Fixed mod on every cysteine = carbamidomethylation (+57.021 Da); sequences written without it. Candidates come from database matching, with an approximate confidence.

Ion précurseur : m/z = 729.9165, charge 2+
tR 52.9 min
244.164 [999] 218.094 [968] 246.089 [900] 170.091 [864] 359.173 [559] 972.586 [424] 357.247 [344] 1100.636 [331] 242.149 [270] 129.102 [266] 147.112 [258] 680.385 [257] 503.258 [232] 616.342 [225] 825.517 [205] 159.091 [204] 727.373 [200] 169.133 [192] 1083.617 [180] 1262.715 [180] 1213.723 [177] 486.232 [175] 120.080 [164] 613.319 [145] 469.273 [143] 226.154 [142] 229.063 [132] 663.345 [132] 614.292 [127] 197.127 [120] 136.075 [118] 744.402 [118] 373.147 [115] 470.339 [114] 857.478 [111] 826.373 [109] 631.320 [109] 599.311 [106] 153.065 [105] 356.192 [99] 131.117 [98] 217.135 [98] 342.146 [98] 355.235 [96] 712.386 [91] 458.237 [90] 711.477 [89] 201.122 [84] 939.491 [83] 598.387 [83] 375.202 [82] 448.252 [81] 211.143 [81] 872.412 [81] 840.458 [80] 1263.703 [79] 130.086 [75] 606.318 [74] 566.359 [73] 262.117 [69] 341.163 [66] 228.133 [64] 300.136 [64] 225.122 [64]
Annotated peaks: y_1 +K = 147.11, y_6 = 606.32, y_7 +G = 663.35, y_9 +IY = 939.49, y_12 +PLL = 1262.72, y_13++ +P = 680.39, b_2 +VP = 197.13, y_1-H2O = 129.10, y_1-NH3 = 130.09, a_2 = 169.13, imm(F) = 120.08, imm(Y) = 136.08
Best candidate: VPPLLIYGPFGTGK, high
Calculated monoisotopic mass: 1457.8282 Da
Cleavages seen: 6 of 13
From protein: 3'-5' exoribonuclease HELZ2 (HELZ2, Q9BYK8)
Taxon: Homo sapiens
Order not fixed by the main ion series: P3-L5, I6-Y7, P9-G13
Looks chimeric with: NMLQFNLQILPK, charge 2, m/z 729.91; its peaks: y_2 = 244.16, b_2 = 246.09, y_3 = 357.25, b_3 = 359.17, y_5 = 598.39, y_6 = 711.48, y_7 = 825.52, y_8 = 972.59, y_9 = 1100.64, y_10 = 1213.72

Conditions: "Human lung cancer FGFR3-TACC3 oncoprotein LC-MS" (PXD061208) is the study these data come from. organism=Homo sapiens. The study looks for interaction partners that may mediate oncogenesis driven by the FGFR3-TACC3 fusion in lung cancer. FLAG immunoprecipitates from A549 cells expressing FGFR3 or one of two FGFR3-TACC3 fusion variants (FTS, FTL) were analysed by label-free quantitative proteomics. RIPA lysis, anti-FLAG M2 bead immunoprecipitation, FASP trypsin digestion; nanoLC (C18, 60 min gradient) on Orbitrap Exploris 480 with FAIMS (-40/-60 V), DDA HCD, label-free. Sample conditions: strain: A549; material: cell lysate immunoprecipitate; extract: anti-FLAG immunoprecipitation. Peptides were generated by digestion with trypsin. Recorded with HCD fragmentation (instrument: Orbitrap Exploris 480).